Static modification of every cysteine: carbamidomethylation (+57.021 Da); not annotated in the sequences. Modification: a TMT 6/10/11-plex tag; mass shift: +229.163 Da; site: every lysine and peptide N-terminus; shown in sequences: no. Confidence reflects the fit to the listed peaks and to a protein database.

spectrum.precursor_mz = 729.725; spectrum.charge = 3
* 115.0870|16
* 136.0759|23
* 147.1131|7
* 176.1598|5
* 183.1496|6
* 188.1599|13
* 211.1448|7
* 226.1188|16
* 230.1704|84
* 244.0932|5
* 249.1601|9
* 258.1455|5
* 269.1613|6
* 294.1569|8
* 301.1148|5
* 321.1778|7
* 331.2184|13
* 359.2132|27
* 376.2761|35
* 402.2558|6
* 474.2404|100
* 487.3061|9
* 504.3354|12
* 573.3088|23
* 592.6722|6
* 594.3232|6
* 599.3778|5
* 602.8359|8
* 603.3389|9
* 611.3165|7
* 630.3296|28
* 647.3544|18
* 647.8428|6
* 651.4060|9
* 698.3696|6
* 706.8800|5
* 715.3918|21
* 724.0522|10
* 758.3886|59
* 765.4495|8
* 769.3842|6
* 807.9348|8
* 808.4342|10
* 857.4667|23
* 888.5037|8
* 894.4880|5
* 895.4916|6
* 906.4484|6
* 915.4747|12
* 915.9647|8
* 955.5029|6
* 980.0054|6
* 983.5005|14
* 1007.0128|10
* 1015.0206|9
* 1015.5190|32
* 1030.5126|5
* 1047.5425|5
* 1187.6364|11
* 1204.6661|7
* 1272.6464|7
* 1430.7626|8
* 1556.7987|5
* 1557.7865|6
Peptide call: EDVGQPQPGRENFQK - confident, 99%
Formula: C89[13C]8H153N25[15N]2O30
Bond coverage: 11 of 14
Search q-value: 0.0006
From protein: Transgelin-2 (Tagln2, Q9WVA4)
Observed mass: 2186.153 Da
Residues whose order the peaks leave open: P6-Q7, P8-R10
Peaks accounted for:
* 115.0870|16 "?"
* 136.0759|23 "?"
* 147.1131|7 "?"
* 176.1598|5 "?"
* 183.1496|6 "?"
* 188.1599|13 "?"
* 211.1448|7 "?"
* 226.1188|16 "int. QP"
* 230.1704|84 "intact tag"
* 244.0932|5 "int. EN"
* 249.1601|9 "?"
* 258.1455|5 "?"
* 269.1613|6 "?"
* 294.1569|8 "?"
* 301.1148|5 "?"
* 321.1778|7 "?"
* 331.2184|13 "a1"
* 359.2132|27 "b1"
* 376.2761|35 "y1"
* 402.2558|6 "?"
* 474.2404|100 "b2"
* 487.3061|9 "y2-NH3"
* 504.3354|12 "y2"
* 573.3088|23 "b3"
* 592.6722|6 "?"
* 594.3232|6 "y8-NH3++"
* 599.3778|5 "?"
* 602.8359|8 "y8++"
* 603.3389|9 "y8++ M+1"
* 611.3165|7 "?"
* 630.3296|28 "b4"
* 647.3544|18 "?"
* 647.8428|6 "?"
* 651.4060|9 "y3"
* 698.3696|6 "?"
* 706.8800|5 "y10-NH3++"
* 715.3918|21 "y10++"
* 724.0522|10 "parent-NH3+++"
* 758.3886|59 "b5"
* 765.4495|8 "y4"
* 769.3842|6 "?"
* 807.9348|8 "y12++"
* 808.4342|10 "y12++ M+1"
* 857.4667|23 "y13++"
* 888.5037|8 "?"
* 894.4880|5 "y5"
* 895.4916|6 "y5 M+1"
* 906.4484|6 "b14++"
* 915.4747|12 "?"
* 915.9647|8 "?"
* 955.5029|6 "a7"
* 980.0054|6 "?"
* 983.5005|14 "b7"
* 1007.0128|10 "?"
* 1015.0206|9 "?"
* 1015.5190|32 "?"
* 1030.5126|5 "?"
* 1047.5425|5 "?"
* 1187.6364|11 "y8-NH3"
* 1204.6661|7 "y8"
* 1272.6464|7 "?"
* 1430.7626|8 "?"
* 1556.7987|5 "?"
* 1557.7865|6 "?"

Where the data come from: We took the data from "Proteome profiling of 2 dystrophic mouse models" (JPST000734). The sample was obtained from Mus musculus. Digestion enzyme: trypsin. Fragment spectra were generated by HCD and measured on Q Exactive.